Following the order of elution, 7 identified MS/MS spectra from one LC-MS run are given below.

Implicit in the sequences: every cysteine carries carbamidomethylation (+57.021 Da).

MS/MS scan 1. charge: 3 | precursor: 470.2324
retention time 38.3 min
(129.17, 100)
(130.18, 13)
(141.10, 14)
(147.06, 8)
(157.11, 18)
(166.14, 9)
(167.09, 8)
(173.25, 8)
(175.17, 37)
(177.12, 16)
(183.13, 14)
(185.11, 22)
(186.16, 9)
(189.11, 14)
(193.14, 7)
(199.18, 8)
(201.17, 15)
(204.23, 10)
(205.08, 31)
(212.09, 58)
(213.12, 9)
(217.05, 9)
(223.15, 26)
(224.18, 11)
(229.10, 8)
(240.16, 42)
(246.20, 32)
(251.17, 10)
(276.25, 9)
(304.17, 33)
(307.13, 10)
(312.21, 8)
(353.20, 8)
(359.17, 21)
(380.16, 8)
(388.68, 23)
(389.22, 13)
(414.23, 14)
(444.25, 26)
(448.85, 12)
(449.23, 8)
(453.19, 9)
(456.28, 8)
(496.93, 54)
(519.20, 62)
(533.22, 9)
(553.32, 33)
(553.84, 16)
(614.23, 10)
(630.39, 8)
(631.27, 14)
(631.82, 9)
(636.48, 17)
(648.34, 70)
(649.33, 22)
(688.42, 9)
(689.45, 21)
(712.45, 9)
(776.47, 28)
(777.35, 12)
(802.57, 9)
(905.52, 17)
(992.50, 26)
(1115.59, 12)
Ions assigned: y1-H2O (157.11); y1 (175.17); a2 (177.12); b2 (205.08); y2-NH3 (229.10); y2 (246.20); a3 (276.25); b3 (304.17); y3 (359.17); y6++ (388.68); y7++ (453.19); y8++ (496.93); y4 (519.20); y9++ (553.32); y11++ (631.82); y5 (648.34); y5 iso1 (649.33); y6 (776.47); y6 iso1 (777.35); y7 (905.52); y8 (992.50)
Sequence: M[Oxidation]GVLSEKECIAR - 0.99
Monoisotopic mass: 1407.6850 Da | Bond coverage: 11 of 11 | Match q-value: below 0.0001 | Protein's organism: Prymnesium parvum | Measured neutral mass: 1407.675 Da | Order not fixed by the main ion series: none

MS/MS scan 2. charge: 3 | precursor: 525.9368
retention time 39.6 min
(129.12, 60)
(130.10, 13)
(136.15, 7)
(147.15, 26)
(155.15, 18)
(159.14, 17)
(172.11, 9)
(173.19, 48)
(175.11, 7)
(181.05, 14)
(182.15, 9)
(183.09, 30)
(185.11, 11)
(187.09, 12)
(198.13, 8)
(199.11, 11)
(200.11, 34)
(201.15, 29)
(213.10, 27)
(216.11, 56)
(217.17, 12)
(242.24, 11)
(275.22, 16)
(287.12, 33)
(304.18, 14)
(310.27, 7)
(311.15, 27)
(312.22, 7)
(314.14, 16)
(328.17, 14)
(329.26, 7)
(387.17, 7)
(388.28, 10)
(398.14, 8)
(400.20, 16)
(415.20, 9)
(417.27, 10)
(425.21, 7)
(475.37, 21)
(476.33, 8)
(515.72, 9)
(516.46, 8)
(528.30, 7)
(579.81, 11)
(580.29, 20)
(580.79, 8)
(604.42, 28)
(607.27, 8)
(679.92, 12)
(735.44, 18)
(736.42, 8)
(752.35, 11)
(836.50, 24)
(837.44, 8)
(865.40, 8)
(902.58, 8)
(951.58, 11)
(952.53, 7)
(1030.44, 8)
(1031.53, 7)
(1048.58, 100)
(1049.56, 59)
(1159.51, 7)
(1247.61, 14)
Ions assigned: y1-H2O (129.12); y1 (147.15); a2 (173.19); b2-H2O (183.09); y2 (275.22); b3-H2O (311.15); b3 (329.26); y3 (388.28); b4 (400.20); y4 (475.37); b5 (528.30); y10-H2O++ (579.81); y5 (604.42); b6-H2O (607.27); y6 (735.44); y6 iso1 (736.42); y7 (836.50); y7 iso1 (837.44); y8 (951.58); y8 iso1 (952.53); y9 (1048.58); y9 iso1 (1049.56); y10-NH3 (1159.51); y11 (1247.61)
Sequence: LSQAQPDTMESLKK - 0.99
Monoisotopic mass: 1574.7974 Da | Bond coverage: 11 of 13 | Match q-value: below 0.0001 | Protein's organism: Prymnesium parvum | Measured neutral mass: 1574.789 Da | Order not fixed by the main ion series: L1-Q3

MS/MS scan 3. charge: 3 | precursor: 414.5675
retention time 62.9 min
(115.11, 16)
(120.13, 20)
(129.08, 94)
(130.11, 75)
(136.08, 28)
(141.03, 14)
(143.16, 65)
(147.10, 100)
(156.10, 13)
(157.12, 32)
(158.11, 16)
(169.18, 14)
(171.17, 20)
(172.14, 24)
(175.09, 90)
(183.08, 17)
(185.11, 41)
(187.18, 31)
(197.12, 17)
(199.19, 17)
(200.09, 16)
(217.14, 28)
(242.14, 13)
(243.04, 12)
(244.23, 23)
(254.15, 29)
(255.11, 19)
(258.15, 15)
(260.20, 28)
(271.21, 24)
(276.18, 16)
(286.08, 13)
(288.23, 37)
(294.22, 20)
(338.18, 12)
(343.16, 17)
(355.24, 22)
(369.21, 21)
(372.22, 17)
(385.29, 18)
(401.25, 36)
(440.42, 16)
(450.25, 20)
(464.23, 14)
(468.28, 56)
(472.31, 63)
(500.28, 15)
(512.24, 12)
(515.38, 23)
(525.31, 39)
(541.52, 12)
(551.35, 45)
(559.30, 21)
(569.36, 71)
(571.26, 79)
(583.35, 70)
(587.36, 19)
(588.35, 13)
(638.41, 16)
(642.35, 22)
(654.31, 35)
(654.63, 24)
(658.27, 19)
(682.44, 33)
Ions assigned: y1-H2O (157.12); b3++ (172.14); y1 (175.09); b2 (187.18); y2-NH3 (271.21); b5++ (286.08); y2 (288.23); b3 (343.16); y3 (401.25); y8++ (450.25); y4 (472.31); b5 (571.26); b6 (642.35)
Sequence: ADRIDAQALLR - 0.99
Monoisotopic mass: 1240.6888 Da | Bond coverage: 8 of 10 | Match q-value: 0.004 | Protein's organism: Prymnesium parvum | Measured neutral mass: 1240.681 Da | Order not fixed by the main ion series: A1-D2, I4-D5

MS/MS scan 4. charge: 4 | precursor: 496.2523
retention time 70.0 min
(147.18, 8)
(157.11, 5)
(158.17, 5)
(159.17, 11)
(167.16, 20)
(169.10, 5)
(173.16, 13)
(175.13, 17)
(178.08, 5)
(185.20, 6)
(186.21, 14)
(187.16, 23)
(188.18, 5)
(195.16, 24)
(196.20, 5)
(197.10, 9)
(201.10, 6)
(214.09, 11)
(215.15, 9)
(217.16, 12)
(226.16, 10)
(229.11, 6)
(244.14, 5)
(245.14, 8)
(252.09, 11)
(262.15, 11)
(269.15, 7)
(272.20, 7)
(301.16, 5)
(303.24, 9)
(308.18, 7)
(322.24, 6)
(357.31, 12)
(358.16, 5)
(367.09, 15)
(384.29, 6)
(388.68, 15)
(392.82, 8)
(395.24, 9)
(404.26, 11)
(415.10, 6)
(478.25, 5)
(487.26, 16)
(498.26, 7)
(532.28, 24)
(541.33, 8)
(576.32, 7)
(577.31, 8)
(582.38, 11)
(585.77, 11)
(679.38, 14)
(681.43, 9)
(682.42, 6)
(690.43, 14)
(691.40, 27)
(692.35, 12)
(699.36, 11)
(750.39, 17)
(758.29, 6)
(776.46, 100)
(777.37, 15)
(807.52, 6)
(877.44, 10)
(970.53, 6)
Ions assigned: y1-H2O (157.11); y1-NH3 (158.17); y1 (175.13); y2-NH3 (229.11); b2-H2O (244.14); b2-NH3 (245.14); b2 (262.15); y3 (303.24); y4 (404.26); b4 (498.26); y6 (532.28); y17+++ (541.33); y12++ (585.77); y7 (679.38); b7-H2O (681.43); b7 (699.36); y8 (776.46); y8 iso1 (777.37); y10 (970.53)
Sequence: FNVHGGSLSIGHPFGATGAR - 0.99
Monoisotopic mass: 1980.9918 Da | Bond coverage: 12 of 19 | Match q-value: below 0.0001 | Protein's organism: Prymnesium parvum | Measured neutral mass: 1980.980 Da | Order not fixed by the main ion series: F1-N2, G5-S7, S9-I10, G11-H12, G15-A16, G18-A19

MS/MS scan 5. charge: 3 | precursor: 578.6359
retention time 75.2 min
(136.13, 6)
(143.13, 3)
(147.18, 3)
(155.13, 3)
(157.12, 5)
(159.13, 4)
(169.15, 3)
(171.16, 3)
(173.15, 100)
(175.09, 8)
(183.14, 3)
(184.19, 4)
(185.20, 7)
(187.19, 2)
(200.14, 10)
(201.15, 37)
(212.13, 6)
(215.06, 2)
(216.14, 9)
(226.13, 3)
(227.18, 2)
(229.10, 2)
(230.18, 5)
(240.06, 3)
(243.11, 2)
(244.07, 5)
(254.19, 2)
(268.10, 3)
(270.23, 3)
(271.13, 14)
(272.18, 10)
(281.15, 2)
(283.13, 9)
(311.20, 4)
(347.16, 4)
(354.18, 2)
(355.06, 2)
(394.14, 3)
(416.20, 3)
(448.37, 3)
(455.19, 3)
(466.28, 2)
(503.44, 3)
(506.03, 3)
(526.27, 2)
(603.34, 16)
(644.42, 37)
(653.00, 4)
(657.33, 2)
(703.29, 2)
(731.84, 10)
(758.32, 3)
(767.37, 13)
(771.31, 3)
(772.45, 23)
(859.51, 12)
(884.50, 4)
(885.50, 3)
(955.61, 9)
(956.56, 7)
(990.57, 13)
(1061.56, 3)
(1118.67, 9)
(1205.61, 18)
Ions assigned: y1-H2O (157.12); a2 (173.15); y1 (175.09); b2-H2O (183.14); b2 (201.15); b3-H2O (254.19); b4-H2O (311.20); y4 (448.37); y12++ (603.34); y6 (644.42); y13++ (653.00); y15++ (731.84); y16++ (767.37); y7 (772.45); y8 (859.51); y9 (990.57); y10 (1061.56); y11 (1118.67); y12 (1205.61)
Sequence: SLAGTVSGAMSKPVAMAR - 0.99
Monoisotopic mass: 1732.8964 Da | Bond coverage: 12 of 17 | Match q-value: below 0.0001 | Protein's organism: Prymnesium parvum | Measured neutral mass: 1732.886 Da | Order not fixed by the main ion series: S1-L2, G4-T5, P13-V14, A15-A17

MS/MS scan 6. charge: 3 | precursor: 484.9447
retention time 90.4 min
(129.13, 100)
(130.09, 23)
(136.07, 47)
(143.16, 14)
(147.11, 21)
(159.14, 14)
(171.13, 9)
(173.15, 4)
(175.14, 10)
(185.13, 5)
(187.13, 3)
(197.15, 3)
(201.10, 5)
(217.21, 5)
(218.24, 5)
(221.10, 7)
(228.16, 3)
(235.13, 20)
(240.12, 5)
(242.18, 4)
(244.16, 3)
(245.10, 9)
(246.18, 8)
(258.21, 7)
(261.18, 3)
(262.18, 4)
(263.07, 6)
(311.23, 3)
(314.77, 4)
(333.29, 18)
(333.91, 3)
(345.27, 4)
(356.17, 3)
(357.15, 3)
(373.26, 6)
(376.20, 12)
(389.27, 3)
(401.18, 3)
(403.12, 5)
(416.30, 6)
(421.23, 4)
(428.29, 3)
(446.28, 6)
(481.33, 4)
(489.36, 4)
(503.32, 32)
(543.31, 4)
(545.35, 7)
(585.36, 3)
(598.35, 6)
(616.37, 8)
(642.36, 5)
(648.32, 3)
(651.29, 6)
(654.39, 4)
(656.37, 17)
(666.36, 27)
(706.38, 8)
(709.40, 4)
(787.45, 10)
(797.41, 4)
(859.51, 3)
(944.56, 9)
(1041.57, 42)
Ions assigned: y1-H2O (129.13); imm Y (136.07); a2 (143.16); y1 (147.11); b2 (171.13); y2-H2O (228.16); y3 (333.29); y6++ (333.91); y4 (446.28); y5 (503.32); y10++ (585.36); b6 (656.37); y6 (666.36); b7 (787.45); y7 (797.41); y8 (944.56); y9 (1041.57)
Sequence: LGIKPFMYGLSVK - 0.99
Monoisotopic mass: 1451.8210 Da | Bond coverage: 10 of 12 | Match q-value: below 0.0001 | Protein's organism: Prymnesium parvum | Measured neutral mass: 1451.812 Da | Order not fixed by the main ion series: L1-G2, S11-V12

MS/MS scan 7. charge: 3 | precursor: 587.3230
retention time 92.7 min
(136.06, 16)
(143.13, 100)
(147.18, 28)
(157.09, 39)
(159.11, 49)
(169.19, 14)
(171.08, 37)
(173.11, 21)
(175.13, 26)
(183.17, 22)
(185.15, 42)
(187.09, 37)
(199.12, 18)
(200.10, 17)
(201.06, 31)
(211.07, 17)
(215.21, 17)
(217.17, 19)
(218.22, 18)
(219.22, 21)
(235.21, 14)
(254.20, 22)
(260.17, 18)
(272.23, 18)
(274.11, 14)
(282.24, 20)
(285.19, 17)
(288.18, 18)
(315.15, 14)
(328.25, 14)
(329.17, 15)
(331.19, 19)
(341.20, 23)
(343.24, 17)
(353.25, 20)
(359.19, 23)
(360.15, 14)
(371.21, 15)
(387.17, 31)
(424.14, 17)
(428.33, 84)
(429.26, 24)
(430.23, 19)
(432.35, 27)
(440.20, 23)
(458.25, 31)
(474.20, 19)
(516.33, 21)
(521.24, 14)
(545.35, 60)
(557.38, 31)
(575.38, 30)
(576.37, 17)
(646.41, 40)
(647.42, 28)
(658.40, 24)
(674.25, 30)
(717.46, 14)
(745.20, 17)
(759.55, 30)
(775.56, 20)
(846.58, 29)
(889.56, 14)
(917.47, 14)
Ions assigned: y1 (147.18); a2 (159.11); b2 (187.09); b3 (274.11); y5++ (288.18); y3 (331.19); y7++ or a4 (359.19); b4 (387.17); y4 (428.33); y4 iso1 (429.26); b5 (458.25); b6 (557.38); y5 (575.38); y6 (646.41); y7 (717.46); y9 (889.56)
Sequence: VSSLAVVGASDGAAFPLAK - 0.99
Monoisotopic mass: 1758.9516 Da | Bond coverage: 12 of 18 | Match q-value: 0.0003 | Protein's organism: Prymnesium parvum | Measured neutral mass: 1758.947 Da | Order not fixed by the main ion series: V1-S2, V7-S10, D11-G12, L17-A18

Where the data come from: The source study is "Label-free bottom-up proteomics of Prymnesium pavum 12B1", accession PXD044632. Taxonomy: Prymnesium parvum. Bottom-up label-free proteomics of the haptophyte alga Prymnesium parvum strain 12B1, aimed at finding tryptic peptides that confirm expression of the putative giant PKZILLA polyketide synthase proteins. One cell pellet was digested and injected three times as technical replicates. The sample: strain: 12B1; material: lyophilized cell pellet; extract: tryptic peptides (urea/SDS lysate). Digest: trypsin. Spectra from Orbitrap Fusion, fragmentation method HCD. The fragment scans are low resolution (about ±0.5 m/z).